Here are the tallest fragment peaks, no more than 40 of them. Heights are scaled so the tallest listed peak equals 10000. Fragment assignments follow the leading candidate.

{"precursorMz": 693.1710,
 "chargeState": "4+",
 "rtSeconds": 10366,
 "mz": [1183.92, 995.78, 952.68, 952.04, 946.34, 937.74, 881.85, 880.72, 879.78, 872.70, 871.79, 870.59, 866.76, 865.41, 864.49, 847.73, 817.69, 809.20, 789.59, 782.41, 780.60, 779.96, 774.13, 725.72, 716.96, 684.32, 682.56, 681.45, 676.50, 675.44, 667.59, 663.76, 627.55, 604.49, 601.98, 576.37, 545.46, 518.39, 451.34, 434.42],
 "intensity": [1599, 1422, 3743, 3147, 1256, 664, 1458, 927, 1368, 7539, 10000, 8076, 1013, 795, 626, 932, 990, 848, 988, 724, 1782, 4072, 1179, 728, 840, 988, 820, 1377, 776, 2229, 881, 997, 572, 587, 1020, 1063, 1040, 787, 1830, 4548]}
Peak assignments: 434.42 y4^2 or y1-NH3 | 451.34 y1 | 518.39 b2 | 545.46 y11^3 | 604.49 b8^2 | 681.45 b3 | 725.72 y9^2 | 774.13 b17^3 | 780.60 b4 | 782.41 y10^2 | 789.59 y17^3 | 817.69 y11^2 | 879.78 b5 | 880.72 b5 iso1 | 946.34 y13^2 | 952.04 b14^2 | 995.78 y14^2 | 1183.92 y17^2
Hits:
  (+304.21)-VNYVVQEAIVVIRDIFRK(+304.21) (confidence 0.99)
Chemical formula: C116[13C]14H215N29[15N]4O32
Calculated mass: 2768.6562 Da
Explained intensity: 34%
Backbone bonds with an ion: 10 of 17
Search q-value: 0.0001
Neutral mass: 2768.655 Da

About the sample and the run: Organism of origin: Homo sapiens. Conditions of this sample: strain: HEK293T; material: cultured cells; extract: AHA-labelled newly synthesized proteins, streptavidin enrichment. Protein digestion was performed with trypsin. The fragmentation method was CID, and the measurements were made on Orbitrap Fusion Lumos. Low-resolution MS/MS; allow 0.5 m/z on fragment masses.